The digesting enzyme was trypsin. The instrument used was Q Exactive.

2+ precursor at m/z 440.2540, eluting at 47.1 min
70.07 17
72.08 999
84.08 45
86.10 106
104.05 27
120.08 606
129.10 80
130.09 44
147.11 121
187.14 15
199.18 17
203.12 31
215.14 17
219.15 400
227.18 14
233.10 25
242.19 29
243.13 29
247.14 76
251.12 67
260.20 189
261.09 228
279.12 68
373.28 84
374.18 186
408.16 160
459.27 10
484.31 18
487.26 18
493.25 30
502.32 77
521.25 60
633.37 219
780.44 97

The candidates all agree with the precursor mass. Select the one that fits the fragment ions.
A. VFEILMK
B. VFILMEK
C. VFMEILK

C
Matching b and y ions: 4 for A, 4 for B and 7 for C.

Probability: 0.99
Assigned peaks:
* 72.08 = immonium V
* 84.08 = immonium K-NH3
* 86.10 = immonium L/I
* 104.05 = immonium M
* 120.08 = immonium F
* 129.10 = y1-H2O
* 130.09 = y1-NH3
* 147.11 = y1
* 199.18 = internal IL-CO
* 215.14 = internal EI-CO
* 219.15 = a2
* 227.18 = internal IL
* 233.10 = internal ME-CO
* 242.19 = y2-H2O
* 243.13 = internal EI
* 247.14 = b2
* 251.12 = internal FM-CO
* 260.20 = y2
* 261.09 = internal ME
* 279.12 = internal FM
* 373.28 = y3
* 374.18 = internal MEI
* 408.16 = internal FME
* 484.31 = y4-H2O
* 487.26 = internal MEIL
* 502.32 = y4
* 521.25 = internal FMEI
* 633.37 = y5
* 780.44 = y6